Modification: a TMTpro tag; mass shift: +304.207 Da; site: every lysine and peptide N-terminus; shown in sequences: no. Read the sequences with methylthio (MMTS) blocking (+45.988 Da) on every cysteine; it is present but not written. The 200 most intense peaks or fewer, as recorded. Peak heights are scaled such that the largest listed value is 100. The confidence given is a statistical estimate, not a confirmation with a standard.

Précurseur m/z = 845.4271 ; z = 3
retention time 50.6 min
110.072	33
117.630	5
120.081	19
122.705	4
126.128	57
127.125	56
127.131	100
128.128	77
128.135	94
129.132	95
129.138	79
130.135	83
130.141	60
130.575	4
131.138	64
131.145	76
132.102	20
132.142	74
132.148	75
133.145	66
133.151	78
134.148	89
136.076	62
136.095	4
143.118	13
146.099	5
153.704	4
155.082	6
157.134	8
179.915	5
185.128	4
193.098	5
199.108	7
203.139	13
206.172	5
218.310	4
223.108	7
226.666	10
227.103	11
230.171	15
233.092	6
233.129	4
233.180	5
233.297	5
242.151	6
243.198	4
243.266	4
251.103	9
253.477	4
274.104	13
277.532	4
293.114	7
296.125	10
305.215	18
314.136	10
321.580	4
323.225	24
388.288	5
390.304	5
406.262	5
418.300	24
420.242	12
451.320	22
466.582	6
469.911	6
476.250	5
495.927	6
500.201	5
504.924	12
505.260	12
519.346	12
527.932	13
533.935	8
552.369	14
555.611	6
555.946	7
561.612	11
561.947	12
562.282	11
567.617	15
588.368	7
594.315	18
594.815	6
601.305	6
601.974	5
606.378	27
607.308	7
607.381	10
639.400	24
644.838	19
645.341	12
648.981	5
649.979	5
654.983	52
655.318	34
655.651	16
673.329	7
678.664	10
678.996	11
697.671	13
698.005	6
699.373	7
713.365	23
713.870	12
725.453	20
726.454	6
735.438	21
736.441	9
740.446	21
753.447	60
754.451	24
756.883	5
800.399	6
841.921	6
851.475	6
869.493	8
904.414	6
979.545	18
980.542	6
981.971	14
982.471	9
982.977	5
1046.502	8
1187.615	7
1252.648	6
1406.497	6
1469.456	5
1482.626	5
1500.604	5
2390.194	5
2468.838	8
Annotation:
451.320 → y1+
552.369 → y2+
639.400 → y3+
740.446 → y4+
869.493 → y5+
418.300 → b1+
519.346 → b2+
606.378 → b3+
753.447 → b4+
979.545 → b6+
1252.648 → b9+
851.475 → y5-H2O+
588.368 → b3-H2O+
735.438 → b4-H2O+
390.304 → a1+
725.453 → a4+
274.104 → internal SEG
296.125 → internal PES-H2O
314.136 → internal PES
500.201 → internal PESEG
120.081 → imm F
136.076 → imm Y
305.215 → intact tag
126.128 → reporter
127.125 → reporter
127.131 → reporter
128.128 → reporter
128.135 → reporter
129.132 → reporter
129.138 → reporter
130.135 → reporter
130.141 → reporter
131.138 → reporter
131.145 → reporter
132.142 → reporter
132.148 → reporter
133.145 → reporter
133.151 → reporter
134.148 → reporter
607.381 → b3+ M+1
726.454 → a4+ M+1
736.441 → b4-H2O+ M+1
754.451 → b4+ M+1
980.542 → b6+ M+1
Putative peptide: ITSFPESEGYSYETSTK (almost certain)
Chemical formula: C101[13C]14H174N20[15N]4O39 | Calculated monoisotopic mass: 2533.2721 Da | Precursor mass error: -5.0 ppm | Cleavages seen: 11 of 16 | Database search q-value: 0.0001 | Source protein: Microtubule-associated protein 1B (MAP1B, P46821) | Protein positions: 2014-2030 | Organism: Homo sapiens | Neutral mass: 2533.259 Da

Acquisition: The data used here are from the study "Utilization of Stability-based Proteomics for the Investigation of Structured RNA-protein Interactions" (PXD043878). The sample originates from Homo sapiens. Experimental condition: strain: LNCaP; material: nuclear lysate. Protease used: trypsin. Data were collected with HCD fragmentation on Orbitrap Exploris 480.